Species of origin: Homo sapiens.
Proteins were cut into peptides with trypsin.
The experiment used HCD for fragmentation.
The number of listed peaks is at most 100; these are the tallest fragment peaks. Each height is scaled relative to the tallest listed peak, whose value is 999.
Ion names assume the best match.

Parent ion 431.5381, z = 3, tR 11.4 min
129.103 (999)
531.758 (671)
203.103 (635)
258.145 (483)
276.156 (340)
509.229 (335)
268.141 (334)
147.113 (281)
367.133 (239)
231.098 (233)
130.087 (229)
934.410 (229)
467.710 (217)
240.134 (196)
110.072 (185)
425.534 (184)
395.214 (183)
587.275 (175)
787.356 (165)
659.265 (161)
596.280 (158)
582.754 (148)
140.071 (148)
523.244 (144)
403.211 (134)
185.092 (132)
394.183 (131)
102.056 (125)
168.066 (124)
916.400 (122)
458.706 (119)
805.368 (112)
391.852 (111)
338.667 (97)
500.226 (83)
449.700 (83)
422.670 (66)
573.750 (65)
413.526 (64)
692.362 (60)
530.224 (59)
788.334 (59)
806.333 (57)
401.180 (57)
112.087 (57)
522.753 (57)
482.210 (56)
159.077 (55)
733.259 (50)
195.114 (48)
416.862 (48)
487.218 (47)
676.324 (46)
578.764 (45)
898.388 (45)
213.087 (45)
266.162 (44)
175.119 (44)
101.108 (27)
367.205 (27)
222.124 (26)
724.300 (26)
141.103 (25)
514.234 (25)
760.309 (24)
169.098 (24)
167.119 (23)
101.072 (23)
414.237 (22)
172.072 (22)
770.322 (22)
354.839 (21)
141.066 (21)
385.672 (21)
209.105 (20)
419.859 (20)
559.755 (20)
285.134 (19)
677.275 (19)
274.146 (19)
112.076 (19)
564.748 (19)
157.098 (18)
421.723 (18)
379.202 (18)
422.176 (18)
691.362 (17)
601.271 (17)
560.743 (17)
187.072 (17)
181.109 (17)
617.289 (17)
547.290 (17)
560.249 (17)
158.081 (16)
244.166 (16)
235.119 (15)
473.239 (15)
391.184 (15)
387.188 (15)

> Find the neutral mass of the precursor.
It comes to 1291.592 Da, via (m/z − 1.00728) × 3.

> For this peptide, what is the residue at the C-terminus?
Residue: lysine (K).

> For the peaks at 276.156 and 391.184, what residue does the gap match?
They sit 115.028 apart, and that matches aspartate (D) (residue mass 115.027).

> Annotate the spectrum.
147.113 -> y1 +K | 276.156 -> y2 +E | 391.184 -> y3 +D | 547.290 -> y4 +R | 274.146 -> y4++ | 676.324 -> y5 +E | 338.667 -> y5++ | 805.368 -> y6 +E | 934.410 -> y7 +E | 467.710 -> y7++ | 531.758 -> y8++ +K | 354.839 -> y8+++ | 596.280 -> y9++ +E | 231.098 -> b2 +TE | 509.229 -> b8++ | 573.750 -> b9++ +E | 129.103 -> y1-H2O | 130.087 -> y1-NH3 | 258.145 -> y2-H2O | 787.356 -> y6-H2O | 394.183 -> y6-H2O++ | 916.400 -> y7-H2O | 458.706 -> y7-H2O++ | 522.753 -> y8-H2O++ | 523.244 -> y8-NH3++ | 587.275 -> y9-H2O++ | 213.087 -> b2-H2O | 500.226 -> b8-H2O++ | 564.748 -> b9-H2O++ | 203.103 -> a2 | 425.534 -> p-H2O+++ | 387.188 -> internal-EKE | 401.180 -> internal-ERD | 530.224 -> internal-EERD | 101.108 -> immonium K | 102.056 -> immonium E | 112.087 -> immonium R-NH3

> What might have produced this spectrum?
TEKEEERDEK
Estimated confidence: confident